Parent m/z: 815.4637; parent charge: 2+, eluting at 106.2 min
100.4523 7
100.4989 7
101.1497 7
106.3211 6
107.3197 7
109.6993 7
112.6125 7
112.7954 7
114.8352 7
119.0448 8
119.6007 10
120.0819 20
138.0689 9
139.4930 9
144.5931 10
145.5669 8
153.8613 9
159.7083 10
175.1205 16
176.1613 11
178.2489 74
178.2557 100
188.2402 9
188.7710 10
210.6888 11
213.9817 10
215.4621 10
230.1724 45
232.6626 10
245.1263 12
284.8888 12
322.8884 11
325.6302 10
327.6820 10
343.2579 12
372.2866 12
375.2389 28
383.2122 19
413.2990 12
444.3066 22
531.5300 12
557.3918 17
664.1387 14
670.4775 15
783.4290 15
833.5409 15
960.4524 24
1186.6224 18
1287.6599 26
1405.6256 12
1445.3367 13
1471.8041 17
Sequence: (tmt)-LTILYYSGDLSR [moderate, 80%]; (tmt)-LTLLYYSGDLSR [very weak, 15%]
The I/L forms fit the peaks equally well.
Precursor neutral mass: 1628.913 Da
Annotated peaks (first sequence):
ion	m/z
cleaved tag	230.1724
y3	375.2389
y11	1287.6599
y8	960.4524
b2	444.3066
y10	1186.6224
b3	557.3918
y1	175.1205
b5	833.5409
b4	670.4775
y2-NH3	245.1263
b1	343.2579

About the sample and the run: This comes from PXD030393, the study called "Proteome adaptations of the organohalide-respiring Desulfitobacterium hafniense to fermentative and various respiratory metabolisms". The sample under study is from Desulfitobacterium hafniense DCB-2. Sample details: strain: DCB-2; material: cells; extract: OFF-Gel peptide fraction; fraction: 05. Digested with trypsin. Acquisition details: instrument Orbitrap Fusion Lumos, fragmentation HCD.